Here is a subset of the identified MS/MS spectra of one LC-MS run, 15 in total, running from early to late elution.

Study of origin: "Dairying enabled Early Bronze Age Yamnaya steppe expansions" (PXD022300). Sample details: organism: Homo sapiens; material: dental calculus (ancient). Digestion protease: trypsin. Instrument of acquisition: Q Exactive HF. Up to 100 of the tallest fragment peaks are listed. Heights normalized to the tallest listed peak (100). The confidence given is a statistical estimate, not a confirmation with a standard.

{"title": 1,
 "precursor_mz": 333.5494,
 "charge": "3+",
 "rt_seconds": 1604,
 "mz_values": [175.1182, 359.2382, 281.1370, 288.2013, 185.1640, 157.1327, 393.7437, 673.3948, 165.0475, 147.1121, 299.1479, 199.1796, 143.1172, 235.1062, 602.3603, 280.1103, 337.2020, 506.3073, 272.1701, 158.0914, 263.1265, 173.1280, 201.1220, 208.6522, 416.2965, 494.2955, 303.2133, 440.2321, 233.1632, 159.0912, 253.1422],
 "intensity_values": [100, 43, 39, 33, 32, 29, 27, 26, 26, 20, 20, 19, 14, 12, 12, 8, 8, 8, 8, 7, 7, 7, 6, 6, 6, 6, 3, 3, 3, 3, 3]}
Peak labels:
175.1182	y1
303.2133	y2
416.2965	y3
208.6522	y3^2
602.3603	y5
673.3948	y6
337.2020	y6^2
393.7437	y7^2
158.0914	y1-17
185.1640	a2
Match: VILAGELKR
Posterior probability: 99%
Formula: C45H83N13O12 | Calculated monoisotopic mass: 997.6284 Da | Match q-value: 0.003 | Order not shown by the fragments: V1-I2, G5-E6

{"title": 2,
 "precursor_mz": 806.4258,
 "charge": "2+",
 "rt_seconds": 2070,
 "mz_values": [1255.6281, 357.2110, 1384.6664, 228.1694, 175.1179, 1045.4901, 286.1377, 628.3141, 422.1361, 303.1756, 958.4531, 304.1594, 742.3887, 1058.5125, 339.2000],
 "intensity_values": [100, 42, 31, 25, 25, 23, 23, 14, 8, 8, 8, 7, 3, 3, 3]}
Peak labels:
175.1179	y1
742.3887	y5
958.4531	y7
1045.4901	y8
1255.6281	y10
628.3141	y10^2
1384.6664	y11
228.1694	b2
357.2110	b3
339.2000	b3-18
Match: VKEPISSEYQYLR
Posterior probability: 99%
Formula: C73H114N18O23 | Calculated monoisotopic mass: 1610.8304 Da | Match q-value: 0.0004 | Order not shown by the fragments: V1-K2, P4-I5, S7-E8, Y9-L12

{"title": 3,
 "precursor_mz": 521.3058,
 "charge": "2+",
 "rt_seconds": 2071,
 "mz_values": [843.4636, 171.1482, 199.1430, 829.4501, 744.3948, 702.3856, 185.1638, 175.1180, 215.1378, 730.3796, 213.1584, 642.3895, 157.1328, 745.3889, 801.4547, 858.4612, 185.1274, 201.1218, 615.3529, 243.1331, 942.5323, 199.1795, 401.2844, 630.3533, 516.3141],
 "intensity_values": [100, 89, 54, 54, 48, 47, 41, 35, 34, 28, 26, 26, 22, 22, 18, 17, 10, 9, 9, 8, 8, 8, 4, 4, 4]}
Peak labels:
175.1180	y1
401.2844	y3
516.3141	y4
630.3533	y5
744.3948	y6
843.4636	y7
942.5323	y8
199.1430	b2
171.1482	a2
Match: VVVNNDILR
Posterior probability: 99%
Formula: C45H80N14O14 | Calculated monoisotopic mass: 1040.5978 Da | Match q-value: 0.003 | Order not shown by the fragments: none

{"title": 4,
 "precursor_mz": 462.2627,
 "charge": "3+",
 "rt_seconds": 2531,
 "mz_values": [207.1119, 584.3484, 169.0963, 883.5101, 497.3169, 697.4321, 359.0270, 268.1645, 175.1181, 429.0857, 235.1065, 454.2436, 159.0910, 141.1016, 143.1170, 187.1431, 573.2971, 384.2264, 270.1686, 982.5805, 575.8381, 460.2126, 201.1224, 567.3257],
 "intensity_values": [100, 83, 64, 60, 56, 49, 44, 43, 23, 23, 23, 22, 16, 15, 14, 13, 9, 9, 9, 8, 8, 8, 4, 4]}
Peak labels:
497.3169	y4
584.3484	y5
697.4321	y6
883.5101	y7
982.5805	y8
575.8381	y10^2
384.2264	y10^3
235.1065	b2
567.3257	y5-17
207.1119	a2
141.1016	int(AP-28)
169.0963	int(AP)
201.1224	int(IS)
268.1645	int(PAV)
454.2436	int(PAVW)
159.0910	Imm-W
Match: YAPAVWISPRPK
Posterior probability: 99%
Formula: C67H101N17O15 | Calculated monoisotopic mass: 1383.7663 Da | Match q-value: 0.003 | Order not shown by the fragments: Y1-A2, P3-A4, P9-K12

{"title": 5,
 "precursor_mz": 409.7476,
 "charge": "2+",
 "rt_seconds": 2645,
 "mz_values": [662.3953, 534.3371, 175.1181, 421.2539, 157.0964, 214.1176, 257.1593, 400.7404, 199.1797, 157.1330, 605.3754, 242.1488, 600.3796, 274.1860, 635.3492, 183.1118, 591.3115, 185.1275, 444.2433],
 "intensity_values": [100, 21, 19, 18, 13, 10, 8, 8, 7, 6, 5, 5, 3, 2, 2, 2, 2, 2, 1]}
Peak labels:
175.1181	y1
274.1860	y2
421.2539	y3
534.3371	y4
605.3754	y5
662.3953	y6
157.0964	b2
214.1176	b3
257.1593	y2-17
400.7404	prec-18^2
157.1330	int(AL-28)
185.1275	int(AL)
242.1488	int(GAL)
Match: GVGALFVR
Posterior probability: 99%
Formula: C38H63N11O9 | Calculated monoisotopic mass: 817.4810 Da | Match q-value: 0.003 | Order not shown by the fragments: G1-V2

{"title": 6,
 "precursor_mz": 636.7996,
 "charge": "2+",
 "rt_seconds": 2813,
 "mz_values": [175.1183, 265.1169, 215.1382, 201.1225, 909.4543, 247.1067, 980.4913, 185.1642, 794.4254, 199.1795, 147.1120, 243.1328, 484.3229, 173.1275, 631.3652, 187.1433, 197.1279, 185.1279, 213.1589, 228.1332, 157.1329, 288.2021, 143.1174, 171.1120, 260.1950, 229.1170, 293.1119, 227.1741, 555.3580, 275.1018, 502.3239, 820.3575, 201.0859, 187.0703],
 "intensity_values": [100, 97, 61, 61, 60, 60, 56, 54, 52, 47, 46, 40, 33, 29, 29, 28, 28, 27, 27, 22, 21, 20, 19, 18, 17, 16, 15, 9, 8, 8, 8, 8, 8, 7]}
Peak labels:
147.1120	y1
260.1950	y2
502.3239	y4
631.3652	y5
794.4254	y6
909.4543	y7
980.4913	y8
293.1119	b2
275.1018	b2-18
265.1169	a2
Match: EYADYEEILK
Posterior probability: 90%
Formula: C58H85N11O21 | Calculated monoisotopic mass: 1271.5921 Da | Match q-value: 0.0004 | Order not shown by the fragments: E1-Y2, E7-I8

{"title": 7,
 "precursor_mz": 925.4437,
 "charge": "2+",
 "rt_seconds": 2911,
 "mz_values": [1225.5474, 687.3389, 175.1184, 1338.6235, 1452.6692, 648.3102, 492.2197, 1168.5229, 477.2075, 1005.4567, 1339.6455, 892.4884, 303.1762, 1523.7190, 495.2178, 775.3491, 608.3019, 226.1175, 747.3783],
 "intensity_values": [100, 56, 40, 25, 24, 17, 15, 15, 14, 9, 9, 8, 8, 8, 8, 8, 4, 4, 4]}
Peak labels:
175.1184	y1
492.2197	y4
648.3102	y6
747.3783	y7
1005.4567	y9
1168.5229	y10
1225.5474	y11
1338.6235	y12
1452.6692	y13
1523.7190	y14
226.1175	b3
495.2178	b6-17
608.3019	b7-17
Match: GPATANLGYEEVGVAMDR
Posterior probability: 99%
Formula: C78H124N22O28S | Calculated monoisotopic mass: 1848.8676 Da | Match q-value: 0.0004 | Order not shown by the fragments: G1-A3, G13-V14, A15-D17

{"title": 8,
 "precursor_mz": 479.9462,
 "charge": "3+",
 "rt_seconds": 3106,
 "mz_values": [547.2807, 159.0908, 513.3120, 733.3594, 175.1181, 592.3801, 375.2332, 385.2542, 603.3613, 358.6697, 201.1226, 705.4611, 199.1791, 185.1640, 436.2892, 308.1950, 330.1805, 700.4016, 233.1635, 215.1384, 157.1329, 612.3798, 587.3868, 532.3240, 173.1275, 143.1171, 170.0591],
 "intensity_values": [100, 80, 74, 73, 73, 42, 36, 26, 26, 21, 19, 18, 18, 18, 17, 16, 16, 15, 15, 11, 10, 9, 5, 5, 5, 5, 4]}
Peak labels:
175.1181	y1
375.2332	y3
547.2807	y5
733.3594	y6
592.3801	b6
705.4611	b7
358.6697	y6-17^2
173.1275	int(VT-28)
201.1226	int(VT)
308.1950	int(PPI)
436.2892	int(KPPI)
159.0908	Imm-W
Match: GVKPPIIWGDVTR
Posterior probability: 90%
Formula: C67H108N18O17 | Calculated monoisotopic mass: 1436.8140 Da | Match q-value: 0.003 | Order not shown by the fragments: G1-I6, G9-D10, V11-T12

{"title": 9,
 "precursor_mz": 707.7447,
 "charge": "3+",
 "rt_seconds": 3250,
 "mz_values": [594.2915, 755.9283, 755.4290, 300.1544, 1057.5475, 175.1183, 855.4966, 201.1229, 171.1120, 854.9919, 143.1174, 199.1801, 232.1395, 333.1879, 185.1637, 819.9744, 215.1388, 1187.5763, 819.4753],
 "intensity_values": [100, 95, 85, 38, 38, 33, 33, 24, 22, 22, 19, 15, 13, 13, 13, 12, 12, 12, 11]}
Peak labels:
175.1183	y1
333.1879	y3
755.4290	y14^2
819.4753	y15^2
854.9919	y16^2
171.1120	b2
300.1544	b3
143.1174	a2
755.9283	y14^2 iso1
819.9744	y15^2 iso1
855.4966	y16^2 iso1
Match: AVELAKPFPGVRPIVVDASR
Posterior probability: 90%
Formula: C97H161N27O26 | Calculated monoisotopic mass: 2120.2106 Da | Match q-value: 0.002 | Order not shown by the fragments: A1-V2, P7-D17, A18-S19

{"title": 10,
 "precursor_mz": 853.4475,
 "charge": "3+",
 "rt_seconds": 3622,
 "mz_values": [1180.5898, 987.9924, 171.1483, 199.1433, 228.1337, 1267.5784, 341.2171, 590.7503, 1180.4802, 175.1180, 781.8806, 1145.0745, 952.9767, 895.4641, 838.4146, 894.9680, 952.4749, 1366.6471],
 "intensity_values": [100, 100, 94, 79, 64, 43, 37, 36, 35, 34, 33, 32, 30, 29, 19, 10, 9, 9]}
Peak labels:
175.1180	y1
781.8806	y15^2
838.4146	y16^2
894.9680	y17^2
952.4749	y18^2
987.9924	y19^2
1145.0745	y22^2
1180.5898	y23^2
199.1433	b2
171.1483	a2
228.1337	int(NI)
Match: VVASNIADIIAGREPSATYTPGAER
Posterior probability: 90%
Formula: C110H180N32O38 | Calculated monoisotopic mass: 2557.3136 Da | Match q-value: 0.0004 | Order not shown by the fragments: S4-I6, A11-E24

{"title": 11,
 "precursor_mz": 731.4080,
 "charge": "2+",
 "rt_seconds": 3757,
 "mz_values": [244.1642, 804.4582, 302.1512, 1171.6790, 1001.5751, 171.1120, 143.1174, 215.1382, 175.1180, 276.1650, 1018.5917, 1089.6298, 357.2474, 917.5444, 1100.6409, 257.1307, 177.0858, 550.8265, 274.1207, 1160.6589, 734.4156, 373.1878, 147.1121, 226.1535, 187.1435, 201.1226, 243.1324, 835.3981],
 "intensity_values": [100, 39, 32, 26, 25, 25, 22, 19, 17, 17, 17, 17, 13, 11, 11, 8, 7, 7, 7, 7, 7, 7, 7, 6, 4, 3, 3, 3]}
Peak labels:
147.1121	y1
244.1642	y2
357.2474	y3
804.4582	y7
917.5444	y8
1018.5917	y9
1089.6298	y10
1160.6589	y11
171.1120	b2
302.1512	b3
373.1878	b4
226.1535	y2-18
1001.5751	y9-17
143.1174	a2
187.1435	int(TL-28)
215.1382	int(TL)
274.1207	int(MAA)
Match: AVMAATLGNLYIPK
Posterior probability: 99%
Formula: C67H112N16O18S | Calculated monoisotopic mass: 1460.8061 Da | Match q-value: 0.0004 | Order not shown by the fragments: A1-V2, G8-Y11

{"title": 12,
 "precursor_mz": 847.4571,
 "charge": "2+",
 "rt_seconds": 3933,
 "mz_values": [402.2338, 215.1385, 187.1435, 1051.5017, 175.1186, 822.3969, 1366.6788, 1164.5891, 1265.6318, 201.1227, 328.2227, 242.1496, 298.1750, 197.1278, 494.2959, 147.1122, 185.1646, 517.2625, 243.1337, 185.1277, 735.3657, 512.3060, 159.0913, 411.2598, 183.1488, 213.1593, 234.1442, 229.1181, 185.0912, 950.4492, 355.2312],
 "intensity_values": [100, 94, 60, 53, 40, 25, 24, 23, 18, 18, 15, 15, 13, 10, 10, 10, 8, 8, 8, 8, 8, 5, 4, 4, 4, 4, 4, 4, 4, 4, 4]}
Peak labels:
147.1122	y1
234.1442	y2
402.2338	y4
517.2625	y5
735.3657	y7
822.3969	y8
950.4492	y9
1051.5017	y10
1164.5891	y11
1265.6318	y12
1366.6788	y13
215.1385	b2
328.2227	b3
197.1278	b2-18
411.2598	b4-18
512.3060	b5-18
187.1435	a2
Match: TLLTTLTQSAFDPASK
Posterior probability: 99%
Formula: C75H124N18O26 | Calculated monoisotopic mass: 1692.8934 Da | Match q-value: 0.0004 | Order not shown by the fragments: T1-L2, A10-F11, P13-A14

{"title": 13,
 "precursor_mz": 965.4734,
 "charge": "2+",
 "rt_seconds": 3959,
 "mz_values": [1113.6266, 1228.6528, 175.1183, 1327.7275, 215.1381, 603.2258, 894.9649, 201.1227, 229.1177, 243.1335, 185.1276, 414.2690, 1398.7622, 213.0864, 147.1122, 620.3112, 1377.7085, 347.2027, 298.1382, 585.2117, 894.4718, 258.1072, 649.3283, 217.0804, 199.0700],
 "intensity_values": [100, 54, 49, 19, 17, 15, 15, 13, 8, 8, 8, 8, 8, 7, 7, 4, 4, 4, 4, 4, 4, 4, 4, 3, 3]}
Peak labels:
147.1122	y1
414.2690	y4
1113.6266	y11
1228.6528	y12
1327.7275	y13
1398.7622	y14
217.0804	b2
603.2258	b6
199.0700	b2-18
585.2117	b6-18
201.1227	int(LD-28)
213.0864	int(DP)
229.1177	int(LD)
258.1072	int(GEA)
Match: DTEGEAVDPGFLGLDIGPK
Posterior probability: 90%
Formula: C85H132N20O31 | Calculated monoisotopic mass: 1928.9367 Da | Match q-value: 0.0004 | Order not shown by the fragments: D1-T2, E3-E5, P9-D15, I16-P18

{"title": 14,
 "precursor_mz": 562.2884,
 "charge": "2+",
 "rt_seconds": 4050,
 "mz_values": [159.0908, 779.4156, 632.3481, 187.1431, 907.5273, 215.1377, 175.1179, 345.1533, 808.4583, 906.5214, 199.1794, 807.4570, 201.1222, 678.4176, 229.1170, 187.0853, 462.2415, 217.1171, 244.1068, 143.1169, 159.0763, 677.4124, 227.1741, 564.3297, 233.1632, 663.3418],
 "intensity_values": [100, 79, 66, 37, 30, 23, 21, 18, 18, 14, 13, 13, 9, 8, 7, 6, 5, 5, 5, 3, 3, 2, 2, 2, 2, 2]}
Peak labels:
175.1179	y1
462.2415	y3
632.3481	y5
779.4156	y6
159.0763	b2
345.1533	b3
187.1431	int(LT-28)
215.1377	int(LT)
244.1068	int(GW)
159.0908	Imm-W
Match: TGWFGLTWR
Posterior probability: 98%
Formula: C55H74N14O12 | Calculated monoisotopic mass: 1122.5611 Da | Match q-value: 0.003 | Order not shown by the fragments: T1-G2, G5-L6, T7-W8

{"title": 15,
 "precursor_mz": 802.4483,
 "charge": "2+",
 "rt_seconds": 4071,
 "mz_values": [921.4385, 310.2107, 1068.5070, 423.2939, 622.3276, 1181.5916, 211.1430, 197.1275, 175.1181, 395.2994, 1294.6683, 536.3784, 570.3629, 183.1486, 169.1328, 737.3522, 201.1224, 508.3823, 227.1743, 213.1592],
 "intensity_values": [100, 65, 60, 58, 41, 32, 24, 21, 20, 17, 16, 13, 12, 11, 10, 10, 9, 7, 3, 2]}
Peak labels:
175.1181	y1
622.3276	y5
737.3522	y6
921.4385	y8
1068.5070	y9
1181.5916	y10
1294.6683	y11
211.1430	b2
310.2107	b3
423.2939	b4
536.3784	b5
183.1486	a2
395.2994	a4
508.3823	a5
169.1328	int(PV-28)
197.1275	int(PV)
213.1592	int(VL)
227.1743	int(LL)
570.3629	int(PVLLF)
Match: LPVLLFPSDQFATR
Posterior probability: 98%
Formula: C76H118N18O20 | Calculated monoisotopic mass: 1602.8770 Da | Order not shown by the fragments: L1-P2, P7-S8, Q10-T13